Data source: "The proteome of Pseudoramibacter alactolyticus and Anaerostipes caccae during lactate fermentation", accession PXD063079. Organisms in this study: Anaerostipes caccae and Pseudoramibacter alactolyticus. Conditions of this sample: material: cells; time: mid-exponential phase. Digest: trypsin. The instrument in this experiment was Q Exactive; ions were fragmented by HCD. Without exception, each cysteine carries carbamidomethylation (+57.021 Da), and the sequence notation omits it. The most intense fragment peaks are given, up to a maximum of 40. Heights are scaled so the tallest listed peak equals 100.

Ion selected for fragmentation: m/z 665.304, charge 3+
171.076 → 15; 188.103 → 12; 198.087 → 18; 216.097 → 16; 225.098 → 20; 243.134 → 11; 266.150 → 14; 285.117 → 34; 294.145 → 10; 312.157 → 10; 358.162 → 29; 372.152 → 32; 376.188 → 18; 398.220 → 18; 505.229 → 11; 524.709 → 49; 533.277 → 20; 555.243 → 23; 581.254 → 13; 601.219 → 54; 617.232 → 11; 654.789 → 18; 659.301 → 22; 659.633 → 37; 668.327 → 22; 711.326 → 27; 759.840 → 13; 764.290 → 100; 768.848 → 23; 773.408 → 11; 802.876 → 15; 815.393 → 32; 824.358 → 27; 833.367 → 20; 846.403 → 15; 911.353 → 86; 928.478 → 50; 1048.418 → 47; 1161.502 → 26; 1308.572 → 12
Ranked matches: {"QSLEDLFLHFYGGDSHE": 0.99}
Chemical formula: C90H124N22O30 | Monoisotopic mass: 1992.8854 Da | Bond coverage: 12 of 16 | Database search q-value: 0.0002 | Protein: ABC transporter, ATP-binding protein (ANACAC_03753, B0MJE1) | Location: 280-296 | Organism: Anaerostipes caccae | Order not fixed by the main ion series: Q1-S2, G12-D14, H16-E17
Ion assignments:
171.076 → 15 <?>; 188.103 → 12 <a2>; 198.087 → 18 <b2-H2O>; 216.097 → 16 <b2>; 225.098 → 20 <int(SH)>; 243.134 → 11 <int(LE)>; 266.150 → 14 <?>; 285.117 → 34 <y2>; 294.145 → 10 <?>; 312.157 → 10 <b3-NH3>; 358.162 → 29 <int(LED)>; 372.152 → 32 <y3>; 376.188 → 18 <int(DLF)>; 398.220 → 18 <int(FLH)>; 505.229 → 11 <int(EDLF)>; 524.709 → 49 <y9++>; 533.277 → 20 <b9-H2O++>; 555.243 → 23 <b5-H2O>; 581.254 → 13 <y10++>; 601.219 → 54 <y6>; 617.232 → 11 <?>; 654.789 → 18 <y11++>; 659.301 → 22 <p-H2O+++>; 659.633 → 37 <p-NH3+++>; 668.327 → 22 <b6-H2O>; 711.326 → 27 <y12++>; 759.840 → 13 <y13-H2O++>; 764.290 → 100 <y7>; 768.848 → 23 <y13++>; 773.408 → 11 <?>; 802.876 → 15 <b14-H2O++>; 815.393 → 32 <b7-H2O>; 824.358 → 27 <y14-H2O++>; 833.367 → 20 <y14++>; 846.403 → 15 <b15-H2O++>; 911.353 → 86 <y8>; 928.478 → 50 <b8-H2O>; 1048.418 → 47 <y9>; 1161.502 → 26 <y10>; 1308.572 → 12 <y11>